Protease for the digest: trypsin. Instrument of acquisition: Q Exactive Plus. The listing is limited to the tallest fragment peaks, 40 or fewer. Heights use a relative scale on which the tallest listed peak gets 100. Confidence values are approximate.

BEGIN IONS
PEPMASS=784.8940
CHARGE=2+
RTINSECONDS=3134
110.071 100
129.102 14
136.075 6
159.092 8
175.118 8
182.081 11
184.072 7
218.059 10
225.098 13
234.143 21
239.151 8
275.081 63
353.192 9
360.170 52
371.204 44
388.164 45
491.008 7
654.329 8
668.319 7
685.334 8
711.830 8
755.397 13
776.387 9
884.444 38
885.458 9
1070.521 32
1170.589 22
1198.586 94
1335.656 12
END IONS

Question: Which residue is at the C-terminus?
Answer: Lysine [K].

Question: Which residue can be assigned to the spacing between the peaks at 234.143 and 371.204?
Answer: Delta = 137.061; match: histidine (H) (residue mass 137.059).

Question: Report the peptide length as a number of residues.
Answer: Length: 12 residues.

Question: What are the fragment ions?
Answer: 234.143 [y2], 371.204 [y3], 685.334 [y5], 755.397 [b6], 884.444 [b7], 1070.521 [b8], 1198.586 [b9], 1335.656 [b10], 668.319 [b10(2+)], 711.830 [b11(2+)], 129.102 [y1-18], 353.192 [y3-18], 239.151 [b2-17], 1170.589 [a9], 776.387 [prec-17(2+)], 225.098 [internal-HS], 110.071 [immonium H], 159.092 [immonium W]

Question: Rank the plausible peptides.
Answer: VREQLEEWQHSK (99%)

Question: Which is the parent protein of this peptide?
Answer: Myosin phosphatase Rho-interacting protein (Q8C8T6), residues 779 to 790; the same sequence is also encoded elsewhere (other genes: 1).

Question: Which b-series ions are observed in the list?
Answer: b6, b7, b8, b9, b10 and b11.

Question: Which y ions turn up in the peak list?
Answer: y2, y3 and y5.

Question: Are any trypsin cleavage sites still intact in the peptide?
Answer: Yes: after R2 (1 in all).